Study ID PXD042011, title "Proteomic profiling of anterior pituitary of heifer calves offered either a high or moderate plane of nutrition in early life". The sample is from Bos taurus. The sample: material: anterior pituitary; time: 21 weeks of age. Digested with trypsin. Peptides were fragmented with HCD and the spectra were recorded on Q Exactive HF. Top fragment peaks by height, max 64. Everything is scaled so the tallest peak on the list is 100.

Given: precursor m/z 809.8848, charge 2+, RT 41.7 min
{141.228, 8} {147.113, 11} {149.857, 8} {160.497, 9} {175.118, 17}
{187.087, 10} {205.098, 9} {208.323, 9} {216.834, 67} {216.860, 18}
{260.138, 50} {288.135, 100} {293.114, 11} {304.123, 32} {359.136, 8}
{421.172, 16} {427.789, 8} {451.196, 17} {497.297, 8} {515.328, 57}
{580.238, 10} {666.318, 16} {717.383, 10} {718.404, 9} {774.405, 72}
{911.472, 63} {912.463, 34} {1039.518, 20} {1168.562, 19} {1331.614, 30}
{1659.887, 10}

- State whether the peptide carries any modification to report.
  None.

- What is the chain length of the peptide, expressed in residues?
  Residues: 13.

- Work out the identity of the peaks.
  y1 +R at 175.118, y4 +LNL at 515.328, y6 +SD at 717.383, y7 +G at 774.405, y8 +H at 911.472, y9 +Q at 1039.518, y10 +E at 1168.562, y11 +Y at 1331.614, y11^2 at 666.318, b2 +TW at 288.135, b3 +Y at 451.196, b4 +E at 580.238, a2 at 260.138, internal YE at 293.114, internal YEQ at 421.172

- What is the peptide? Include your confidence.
  TWYEQHGSDLNLR
Match confidence: 99%
Alternative assignments: none

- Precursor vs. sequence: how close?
  Theoretical m/z 809.8841; mass error +0.9 ppm.

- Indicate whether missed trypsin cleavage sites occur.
  No missed sites.

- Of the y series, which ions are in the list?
  y1, y4, y6, y7, y8, y9, y10 and y11.